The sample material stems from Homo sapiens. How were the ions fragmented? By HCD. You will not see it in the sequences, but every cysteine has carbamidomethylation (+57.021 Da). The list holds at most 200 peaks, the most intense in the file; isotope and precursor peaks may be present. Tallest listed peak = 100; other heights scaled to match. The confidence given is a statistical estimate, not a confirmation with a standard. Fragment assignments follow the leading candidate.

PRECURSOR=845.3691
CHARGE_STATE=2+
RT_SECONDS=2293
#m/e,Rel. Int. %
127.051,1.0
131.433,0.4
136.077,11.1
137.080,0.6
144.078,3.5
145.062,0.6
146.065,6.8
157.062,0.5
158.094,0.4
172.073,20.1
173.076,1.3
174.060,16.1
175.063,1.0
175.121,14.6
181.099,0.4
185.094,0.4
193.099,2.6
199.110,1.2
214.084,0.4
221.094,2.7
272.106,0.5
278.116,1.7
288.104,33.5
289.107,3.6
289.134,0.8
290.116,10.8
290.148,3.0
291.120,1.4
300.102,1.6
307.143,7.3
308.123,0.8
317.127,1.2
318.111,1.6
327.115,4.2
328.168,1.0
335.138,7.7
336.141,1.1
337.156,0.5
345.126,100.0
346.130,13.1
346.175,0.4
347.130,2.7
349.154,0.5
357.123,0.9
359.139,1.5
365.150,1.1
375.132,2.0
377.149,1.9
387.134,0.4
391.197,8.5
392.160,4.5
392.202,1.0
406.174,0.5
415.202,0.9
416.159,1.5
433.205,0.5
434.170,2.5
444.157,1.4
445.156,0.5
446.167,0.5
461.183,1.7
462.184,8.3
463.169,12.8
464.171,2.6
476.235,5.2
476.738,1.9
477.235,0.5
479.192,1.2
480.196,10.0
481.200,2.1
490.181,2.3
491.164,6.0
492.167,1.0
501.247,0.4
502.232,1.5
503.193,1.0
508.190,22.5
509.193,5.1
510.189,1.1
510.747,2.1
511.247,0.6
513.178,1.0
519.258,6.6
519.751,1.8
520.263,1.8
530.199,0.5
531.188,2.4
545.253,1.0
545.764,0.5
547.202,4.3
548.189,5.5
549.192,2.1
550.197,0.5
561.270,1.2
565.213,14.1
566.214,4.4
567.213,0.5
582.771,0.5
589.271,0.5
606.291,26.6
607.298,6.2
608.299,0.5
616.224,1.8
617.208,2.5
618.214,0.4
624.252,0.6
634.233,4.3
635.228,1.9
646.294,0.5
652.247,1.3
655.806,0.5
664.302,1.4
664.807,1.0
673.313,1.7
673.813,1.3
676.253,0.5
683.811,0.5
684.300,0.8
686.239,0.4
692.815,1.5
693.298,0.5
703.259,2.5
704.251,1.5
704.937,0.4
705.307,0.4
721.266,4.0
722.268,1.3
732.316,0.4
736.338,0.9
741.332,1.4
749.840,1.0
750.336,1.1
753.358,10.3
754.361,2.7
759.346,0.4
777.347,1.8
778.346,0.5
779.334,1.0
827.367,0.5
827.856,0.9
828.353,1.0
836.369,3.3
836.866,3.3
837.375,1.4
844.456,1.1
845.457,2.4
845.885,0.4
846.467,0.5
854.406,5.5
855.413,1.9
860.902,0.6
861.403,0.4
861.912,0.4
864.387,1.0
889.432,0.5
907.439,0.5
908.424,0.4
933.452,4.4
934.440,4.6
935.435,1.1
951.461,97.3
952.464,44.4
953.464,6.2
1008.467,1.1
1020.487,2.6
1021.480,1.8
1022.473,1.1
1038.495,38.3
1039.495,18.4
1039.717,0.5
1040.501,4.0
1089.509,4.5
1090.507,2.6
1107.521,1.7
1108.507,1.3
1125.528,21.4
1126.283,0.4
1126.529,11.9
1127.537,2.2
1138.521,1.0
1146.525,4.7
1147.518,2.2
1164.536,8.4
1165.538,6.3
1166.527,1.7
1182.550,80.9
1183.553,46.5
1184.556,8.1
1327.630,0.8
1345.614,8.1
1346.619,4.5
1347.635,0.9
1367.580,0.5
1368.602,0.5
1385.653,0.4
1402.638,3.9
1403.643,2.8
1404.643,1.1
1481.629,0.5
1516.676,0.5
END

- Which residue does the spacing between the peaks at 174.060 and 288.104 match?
  The residue mass of asparagine (N) is 114.043, which matches the gap of 114.044.

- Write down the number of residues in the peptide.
  The peptide is 15 residues long.

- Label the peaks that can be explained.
  175.12: y(1)
290.15: y(2)
391.20: y(3)
519.26: y(4)
606.29: y(5)
753.36: y(6)
854.41: y(7)
951.46: y(8)
476.24: y(8)++
1038.50: y(9)
519.75: y(9)++
1125.53: y(10)
1182.55: y(11)
1345.61: y(12)
673.31: y(12)++
1402.64: y(13)
1516.68: y(14)
174.06: b(1)
288.10: b(2)
345.13: b(3)
508.19: b(4)
565.21: b(5)
652.25: b(6)
158.09: y(1)-NH3
501.25: y(4)-H2O
502.23: y(4)-NH3
736.34: y(6)-NH3
933.45: y(8)-H2O
934.44: y(8)-NH3
1020.49: y(9)-H2O
510.75: y(9)-H2O++
1107.52: y(10)-H2O
1108.51: y(10)-NH3
1164.54: y(11)-H2O
582.77: y(11)-H2O++
664.30: y(12)-H2O++
692.82: y(13)-H2O++
749.84: y(14)-H2O++
750.34: y(14)-NH3++
327.12: b(3)-H2O
490.18: b(4)-H2O
491.16: b(4)-NH3
547.20: b(5)-H2O
548.19: b(5)-NH3
634.23: b(6)-H2O
721.27: b(7)-H2O
146.07: a(1)
317.13: a(3)
480.20: a(4)
624.25: a(6)
836.37: prec-H2O++
127.05: int. GS-H2O
144.08: int. NG-CO
145.06: int. GS
172.07: int. NG
181.10: int. PT-H2O
185.09: int. SP
193.10: int. GY-CO
199.11: int. PT
221.09: int. GY
278.12: int. GYG
335.14: int. NGY
365.15: int. GYGS
392.16: int. NGYG
561.27: int. PTFSQ
136.08: imm(Y)
137.08: imm(Y) isotope
173.08: int. NG isotope
175.06: b(1) isotope
289.11: b(2) isotope
336.14: int. NGY isotope
346.13: b(3) isotope
347.13: b(3) 2nd isotope
392.20: y(3) isotope
476.74: y(8)++ isotope
481.20: a(4) isotope
492.17: b(4)-NH3 isotope
509.19: b(4) isotope
511.25: y(9)-H2O++ isotope
520.26: y(4) isotope
549.19: b(5)-NH3 isotope
550.20: b(5)-NH3 2nd isotope
566.21: b(5) isotope
567.21: b(5) 2nd isotope
607.30: y(5) isotope
608.30: y(5) 2nd isotope
664.81: y(12)-H2O++ isotope
673.81: y(12)++ isotope
722.27: b(7)-H2O isotope
754.36: y(6) isotope
836.87: prec-H2O++ isotope
837.38: prec-H2O++ 2nd isotope
855.41: y(7) isotope
952.46: y(8) isotope
953.46: y(8) 2nd isotope
1039.50: y(9) isotope
1040.50: y(9) 2nd isotope
1126.53: y(10) isotope
1127.54: y(10) 2nd isotope
1165.54: y(11)-H2O isotope
1183.55: y(11) isotope
1184.56: y(11) 2nd isotope
1346.62: y(12) isotope
1403.64: y(13) isotope
1404.64: y(13) 2nd isotope

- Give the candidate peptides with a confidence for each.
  {"(+42.01)-MNGYGSSPTFSQTDR": "99%"}

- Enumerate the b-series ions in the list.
  b1, b2, b3, b4, b5 and b6.

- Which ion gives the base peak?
  mz=345.126; ion=b(3); description=the first 3 residues (MNG), charge 1+

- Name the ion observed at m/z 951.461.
  The ion observed at m/z 951.461 is y(8). It represents the last 8 residues (PTFSQTDR), charge 1+.

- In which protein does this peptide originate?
  Epidermal growth factor receptor kinase substrate 8 (EPS8, Q12929), residues 19 to 33.